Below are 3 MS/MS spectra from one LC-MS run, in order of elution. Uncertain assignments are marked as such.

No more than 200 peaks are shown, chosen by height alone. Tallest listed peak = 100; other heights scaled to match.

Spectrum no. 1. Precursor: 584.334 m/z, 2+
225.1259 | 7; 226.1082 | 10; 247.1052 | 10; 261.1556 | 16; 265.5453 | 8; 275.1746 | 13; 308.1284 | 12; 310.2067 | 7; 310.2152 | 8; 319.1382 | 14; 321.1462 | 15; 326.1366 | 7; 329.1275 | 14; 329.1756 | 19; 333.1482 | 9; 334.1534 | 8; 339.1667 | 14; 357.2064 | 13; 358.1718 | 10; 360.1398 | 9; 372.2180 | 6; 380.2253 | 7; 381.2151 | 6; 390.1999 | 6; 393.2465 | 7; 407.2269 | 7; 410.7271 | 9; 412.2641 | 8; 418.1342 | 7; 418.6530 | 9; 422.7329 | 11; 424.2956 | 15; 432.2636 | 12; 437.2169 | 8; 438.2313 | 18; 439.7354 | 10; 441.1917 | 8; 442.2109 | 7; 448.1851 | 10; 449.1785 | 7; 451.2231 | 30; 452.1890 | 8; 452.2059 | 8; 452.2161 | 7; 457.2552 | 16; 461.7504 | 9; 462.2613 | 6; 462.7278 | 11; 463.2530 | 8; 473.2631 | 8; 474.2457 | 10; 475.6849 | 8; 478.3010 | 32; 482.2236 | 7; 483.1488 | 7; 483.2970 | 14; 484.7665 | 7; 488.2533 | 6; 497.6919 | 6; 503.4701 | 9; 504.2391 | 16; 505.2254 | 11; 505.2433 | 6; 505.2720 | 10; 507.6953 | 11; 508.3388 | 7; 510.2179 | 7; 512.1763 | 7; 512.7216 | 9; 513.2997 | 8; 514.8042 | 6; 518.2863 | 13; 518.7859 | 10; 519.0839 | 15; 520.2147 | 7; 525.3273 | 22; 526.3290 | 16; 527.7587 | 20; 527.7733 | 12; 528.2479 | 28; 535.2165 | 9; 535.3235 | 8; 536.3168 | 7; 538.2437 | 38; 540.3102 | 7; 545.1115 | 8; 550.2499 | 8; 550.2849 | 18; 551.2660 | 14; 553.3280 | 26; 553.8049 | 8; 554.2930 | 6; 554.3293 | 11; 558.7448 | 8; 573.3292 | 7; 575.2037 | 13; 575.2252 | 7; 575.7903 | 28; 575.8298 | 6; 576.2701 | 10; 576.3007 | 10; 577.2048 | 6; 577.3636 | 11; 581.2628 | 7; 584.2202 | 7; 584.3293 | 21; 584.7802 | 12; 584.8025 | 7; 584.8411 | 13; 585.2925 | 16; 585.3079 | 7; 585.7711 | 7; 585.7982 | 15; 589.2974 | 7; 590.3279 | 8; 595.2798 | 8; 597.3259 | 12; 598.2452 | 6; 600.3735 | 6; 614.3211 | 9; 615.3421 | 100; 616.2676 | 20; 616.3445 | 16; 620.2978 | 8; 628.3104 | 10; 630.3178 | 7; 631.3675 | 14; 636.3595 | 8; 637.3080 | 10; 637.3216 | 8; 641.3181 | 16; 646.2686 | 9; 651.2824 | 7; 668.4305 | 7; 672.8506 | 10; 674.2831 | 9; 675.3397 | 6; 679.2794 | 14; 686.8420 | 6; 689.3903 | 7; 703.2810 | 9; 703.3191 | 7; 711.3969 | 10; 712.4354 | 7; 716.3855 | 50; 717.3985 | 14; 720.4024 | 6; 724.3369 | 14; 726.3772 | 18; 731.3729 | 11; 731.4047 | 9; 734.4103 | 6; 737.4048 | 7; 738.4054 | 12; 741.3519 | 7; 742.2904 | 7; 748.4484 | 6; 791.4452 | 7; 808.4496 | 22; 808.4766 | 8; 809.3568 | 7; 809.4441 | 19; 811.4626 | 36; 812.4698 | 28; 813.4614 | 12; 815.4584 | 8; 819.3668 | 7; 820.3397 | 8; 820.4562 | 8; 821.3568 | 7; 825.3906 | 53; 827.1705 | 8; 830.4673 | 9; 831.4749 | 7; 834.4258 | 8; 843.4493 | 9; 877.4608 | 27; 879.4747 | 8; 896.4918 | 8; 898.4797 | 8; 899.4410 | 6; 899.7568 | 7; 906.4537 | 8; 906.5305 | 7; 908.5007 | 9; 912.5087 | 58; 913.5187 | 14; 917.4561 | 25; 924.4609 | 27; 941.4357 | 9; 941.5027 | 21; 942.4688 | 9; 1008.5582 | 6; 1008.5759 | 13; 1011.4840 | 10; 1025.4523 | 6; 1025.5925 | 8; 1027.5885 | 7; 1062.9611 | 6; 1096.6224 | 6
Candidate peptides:
  AALTLT(-h2o)PSAVNK | 20%
  AALT(-h2o)LTPSAVNK | 10%
The site of the modification is ambiguous.
Neutral mass: 1166.653 Da
Peak labels, assuming the first: 615.3421 [y(6)], 912.5087 [y(9)], 811.4626 [y(8)], 812.4698 [y(8) 13C], 553.3280 [b(6)], 808.4496 [b(9)], 616.3445 [y(6) 13C], 261.1556 [y(2)], 339.1667 [int T(-h2o)PSA], 913.5187 [y(9) 13C], 518.2863 [y(5)], 1008.5759 [y(10)-NH3], 357.2064 [b(4)], 597.3259 [y(6)-H2O], 554.3293 [b(6) 13C], 513.2997 [y(10)^2], 1025.5925 [y(10)], 535.3235 [b(6)-H2O], 540.3102 [y(11)-NH3^2], 1096.6224 [y(11)]

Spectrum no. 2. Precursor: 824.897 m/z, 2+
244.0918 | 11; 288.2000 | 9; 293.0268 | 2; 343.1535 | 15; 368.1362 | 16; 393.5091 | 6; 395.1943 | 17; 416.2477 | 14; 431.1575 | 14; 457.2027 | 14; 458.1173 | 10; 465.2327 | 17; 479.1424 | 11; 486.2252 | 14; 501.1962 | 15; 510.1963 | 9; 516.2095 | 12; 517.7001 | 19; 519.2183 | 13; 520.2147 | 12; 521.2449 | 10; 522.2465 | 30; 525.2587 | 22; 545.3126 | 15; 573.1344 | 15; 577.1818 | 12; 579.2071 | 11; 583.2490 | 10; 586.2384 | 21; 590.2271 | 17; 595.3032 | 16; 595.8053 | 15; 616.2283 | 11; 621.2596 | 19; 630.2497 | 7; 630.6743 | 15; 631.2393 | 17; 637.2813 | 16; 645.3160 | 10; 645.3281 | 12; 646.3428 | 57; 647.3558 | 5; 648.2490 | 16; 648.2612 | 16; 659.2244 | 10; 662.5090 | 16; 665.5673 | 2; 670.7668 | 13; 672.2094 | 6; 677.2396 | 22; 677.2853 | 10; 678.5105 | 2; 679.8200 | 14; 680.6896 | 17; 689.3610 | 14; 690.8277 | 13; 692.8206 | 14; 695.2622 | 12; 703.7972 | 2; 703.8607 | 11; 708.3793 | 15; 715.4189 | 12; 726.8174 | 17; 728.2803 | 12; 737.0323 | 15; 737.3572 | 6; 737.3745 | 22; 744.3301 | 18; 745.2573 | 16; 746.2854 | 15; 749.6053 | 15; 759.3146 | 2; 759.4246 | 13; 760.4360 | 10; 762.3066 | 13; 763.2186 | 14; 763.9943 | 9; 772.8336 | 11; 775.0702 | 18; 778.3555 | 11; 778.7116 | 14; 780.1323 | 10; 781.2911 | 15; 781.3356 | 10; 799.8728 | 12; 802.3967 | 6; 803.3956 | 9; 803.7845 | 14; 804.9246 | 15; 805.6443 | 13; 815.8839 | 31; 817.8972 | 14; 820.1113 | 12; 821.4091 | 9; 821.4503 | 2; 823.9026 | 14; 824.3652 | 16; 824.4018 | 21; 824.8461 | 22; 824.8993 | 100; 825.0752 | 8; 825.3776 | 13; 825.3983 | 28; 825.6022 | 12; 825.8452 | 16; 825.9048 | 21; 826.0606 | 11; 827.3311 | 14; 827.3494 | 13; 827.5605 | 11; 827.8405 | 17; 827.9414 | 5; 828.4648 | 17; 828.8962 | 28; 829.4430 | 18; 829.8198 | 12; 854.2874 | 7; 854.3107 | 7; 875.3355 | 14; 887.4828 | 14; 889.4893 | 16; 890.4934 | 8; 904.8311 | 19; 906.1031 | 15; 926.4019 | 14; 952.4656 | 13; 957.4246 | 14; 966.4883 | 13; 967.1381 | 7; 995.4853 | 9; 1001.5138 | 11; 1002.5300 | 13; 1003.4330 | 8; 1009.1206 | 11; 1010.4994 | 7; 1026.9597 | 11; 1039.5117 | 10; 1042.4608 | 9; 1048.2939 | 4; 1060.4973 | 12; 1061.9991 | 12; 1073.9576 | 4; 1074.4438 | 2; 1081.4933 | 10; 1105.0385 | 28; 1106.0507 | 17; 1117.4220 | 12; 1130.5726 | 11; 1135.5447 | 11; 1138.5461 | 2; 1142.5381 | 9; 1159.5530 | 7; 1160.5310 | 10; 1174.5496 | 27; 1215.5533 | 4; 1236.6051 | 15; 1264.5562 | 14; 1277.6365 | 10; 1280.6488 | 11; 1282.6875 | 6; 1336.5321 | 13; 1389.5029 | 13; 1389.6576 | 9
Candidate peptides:
  AGDQFENQLTEQLR | 65%
Neutral mass: 1647.779 Da
Peak labels: 824.8993 [prec^2], 646.3428 [y(5)], 815.8839 [prec-H2O^2], 825.3983 [prec^2 13C], 825.9048 [prec^2 13C2], 631.2393 [b(6)-NH3], 648.2612 [b(6)], 545.3126 [y(4)], 887.4828 [y(7)], 759.4246 [y(6)], 519.2183 [b(5)], 762.3066 [b(7)], 1130.5726 [y(9)], 244.0918 [b(3)], 1001.5138 [y(8)], 1277.6365 [y(10)], 288.2000 [y(2)], 1003.4330 [b(9)], 630.2497 [b(6)-H2O]

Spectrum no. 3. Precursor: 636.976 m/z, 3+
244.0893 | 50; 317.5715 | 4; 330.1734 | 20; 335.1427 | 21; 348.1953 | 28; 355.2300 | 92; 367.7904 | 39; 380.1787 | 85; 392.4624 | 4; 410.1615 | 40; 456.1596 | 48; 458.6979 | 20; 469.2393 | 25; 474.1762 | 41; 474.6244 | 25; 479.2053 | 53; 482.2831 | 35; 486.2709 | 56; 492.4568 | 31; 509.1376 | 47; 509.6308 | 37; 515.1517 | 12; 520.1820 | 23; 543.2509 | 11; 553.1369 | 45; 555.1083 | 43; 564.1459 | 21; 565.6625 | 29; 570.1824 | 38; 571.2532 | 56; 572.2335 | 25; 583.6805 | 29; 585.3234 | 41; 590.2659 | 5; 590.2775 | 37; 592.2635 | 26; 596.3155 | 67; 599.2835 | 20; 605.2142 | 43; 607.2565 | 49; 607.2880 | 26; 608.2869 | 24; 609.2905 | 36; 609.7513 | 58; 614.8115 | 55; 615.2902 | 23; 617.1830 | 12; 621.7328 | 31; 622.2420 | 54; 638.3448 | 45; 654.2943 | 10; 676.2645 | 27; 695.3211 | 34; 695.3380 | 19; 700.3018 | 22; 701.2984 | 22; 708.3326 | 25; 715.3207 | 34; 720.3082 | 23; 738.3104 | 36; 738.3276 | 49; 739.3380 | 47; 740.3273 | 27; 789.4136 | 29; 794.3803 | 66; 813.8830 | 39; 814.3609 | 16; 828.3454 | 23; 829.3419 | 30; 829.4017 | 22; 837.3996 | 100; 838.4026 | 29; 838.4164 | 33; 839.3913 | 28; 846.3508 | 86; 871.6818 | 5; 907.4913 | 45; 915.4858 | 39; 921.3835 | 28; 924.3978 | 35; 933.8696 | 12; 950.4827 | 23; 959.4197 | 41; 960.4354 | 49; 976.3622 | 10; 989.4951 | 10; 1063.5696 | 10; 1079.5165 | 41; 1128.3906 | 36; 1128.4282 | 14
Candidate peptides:
  ETQDMLQLLVMTK(carb)C(cam)R | 90%
Modified residues: carbamylation on K13 and carbamidomethylation on C14
Cleavages seen: 9 of 14
Neutral mass: 1907.906 Da
Peak labels: 837.3996 [y(6)], 846.3508 [b(7)], 596.3155 [y(9)^2], 738.3276 [y(5)], 456.1596 [b(4)-H2O], 605.2142 [b(5)], 959.4197 [b(8)], 474.1762 [b(4)], 829.3419 [b(7)-NH3], 838.4026 [y(6) 13C], 607.2880 [y(4)], 828.3454 [b(7)-H2O], 950.4827 [y(7)], 720.3082 [y(5)-H2O], 700.3018 [b(6)-H2O], 335.1427 [y(2)], 1063.5696 [y(8)], 590.2659 [y(4)-NH3]

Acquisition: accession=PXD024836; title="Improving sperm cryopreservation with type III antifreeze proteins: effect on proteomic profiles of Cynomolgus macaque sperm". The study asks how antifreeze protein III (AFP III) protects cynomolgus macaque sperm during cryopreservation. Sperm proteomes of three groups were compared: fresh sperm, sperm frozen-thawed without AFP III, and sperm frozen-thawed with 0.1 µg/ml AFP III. The protease here was trypsin. Tandem mass spectra were obtained on timsTOF Pro.